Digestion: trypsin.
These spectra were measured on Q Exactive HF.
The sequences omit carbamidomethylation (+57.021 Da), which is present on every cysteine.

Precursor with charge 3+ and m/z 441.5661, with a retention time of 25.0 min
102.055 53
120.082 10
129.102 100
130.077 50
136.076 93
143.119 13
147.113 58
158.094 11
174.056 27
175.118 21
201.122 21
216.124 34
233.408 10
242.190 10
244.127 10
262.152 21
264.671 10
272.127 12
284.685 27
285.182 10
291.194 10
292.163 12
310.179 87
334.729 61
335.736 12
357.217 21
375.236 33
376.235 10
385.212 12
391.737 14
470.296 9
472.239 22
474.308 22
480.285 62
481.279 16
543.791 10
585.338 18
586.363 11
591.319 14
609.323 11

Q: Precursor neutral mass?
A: The calculation (m/z − 1.00728) × 3 returns 1321.676 Da.

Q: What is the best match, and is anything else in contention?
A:
- LKDLDEEGLYK (prob. 99%)

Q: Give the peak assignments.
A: 102.055 is imm E | 129.102 is y1-H2O | 136.076 is imm Y | 147.113 is y1 | 242.190 is b2 | 310.179 is y2 | 357.217 is b3 | 470.296 is b4 | 480.285 is y4 | 585.338 is b5 | 591.319 is y5-H2O | 609.323 is y5

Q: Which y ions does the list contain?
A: y1, y2, y4 and y5.

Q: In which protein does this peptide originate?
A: Alpha-galactosidase (aga, A0A0H2ZLX3, Streptococcus pneumoniae), residues 673 to 683.

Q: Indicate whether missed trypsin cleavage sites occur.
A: 1; cleavage was missed after K2.